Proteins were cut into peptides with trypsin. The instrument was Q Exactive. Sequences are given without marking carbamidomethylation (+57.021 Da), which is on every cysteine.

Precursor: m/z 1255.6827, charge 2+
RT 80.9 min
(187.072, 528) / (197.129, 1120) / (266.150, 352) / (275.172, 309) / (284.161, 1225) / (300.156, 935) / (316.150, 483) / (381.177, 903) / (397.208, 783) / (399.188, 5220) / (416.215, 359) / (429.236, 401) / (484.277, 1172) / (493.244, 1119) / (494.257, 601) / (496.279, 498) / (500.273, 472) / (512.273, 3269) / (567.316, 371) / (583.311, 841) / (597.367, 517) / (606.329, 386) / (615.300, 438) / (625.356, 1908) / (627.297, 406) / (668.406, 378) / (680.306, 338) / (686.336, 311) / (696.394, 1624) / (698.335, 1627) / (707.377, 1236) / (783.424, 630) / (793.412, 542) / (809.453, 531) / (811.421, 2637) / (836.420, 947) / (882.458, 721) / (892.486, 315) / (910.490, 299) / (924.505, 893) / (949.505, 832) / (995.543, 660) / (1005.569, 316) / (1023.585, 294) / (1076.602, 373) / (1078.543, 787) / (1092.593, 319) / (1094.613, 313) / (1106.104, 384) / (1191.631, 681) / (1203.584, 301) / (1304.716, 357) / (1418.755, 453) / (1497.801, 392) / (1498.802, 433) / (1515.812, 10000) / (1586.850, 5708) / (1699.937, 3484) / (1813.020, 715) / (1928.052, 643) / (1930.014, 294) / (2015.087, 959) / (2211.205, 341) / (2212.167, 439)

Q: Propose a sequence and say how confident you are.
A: DALPVSDIIAPNLLELETLSMQK
Chance of being right: 0.90

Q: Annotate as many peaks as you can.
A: {"y13": 1515.812, "y14": 1586.850, "int PVSD": 399.188, "y15": 1699.937, "int PVSDI": 512.273, "b8": 811.421, "int PVSDII": 625.356, "b7": 698.335, "y6": 707.377, "int PVS": 284.161, "int PV": 197.129, "y4": 493.244, "y18": 2015.087, "y7": 836.420, "b3": 300.156, "b9": 924.505, "b6": 583.311, "y8": 949.505, "y9": 1078.543, "b4": 397.208, "y16": 1813.020, "y10": 1191.631, "b10": 995.543, "y17": 1928.052, "a8": 783.424, "y4 iso1": 494.257, "b8-H2O": 793.412, "b2": 187.072, "b5": 496.279, "int SDI": 316.150, "y12": 1418.755, "y13-H2O iso1": 1498.802, "int SDII": 429.236, "y13-H2O": 1497.801, "y5": 606.329, "y20²⁺": 1106.104, "int PNLLE": 567.316, "y11": 1304.716, "int PVS-H2O": 266.150, "y20": 2211.205, "b11": 1092.593, "y2": 275.172}

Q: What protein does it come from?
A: Pyridoxal kinase PdxY (pdxY, Q7N3W7), residues 134 to 156.

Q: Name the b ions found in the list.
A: b2, b3, b4, b5, b6, b7, b8, b9, b10 and b11.

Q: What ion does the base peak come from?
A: The annotation at m/z 1515.812 is y13, which stands for the last 13 residues (PNLLELETLSMQK), charge 1+.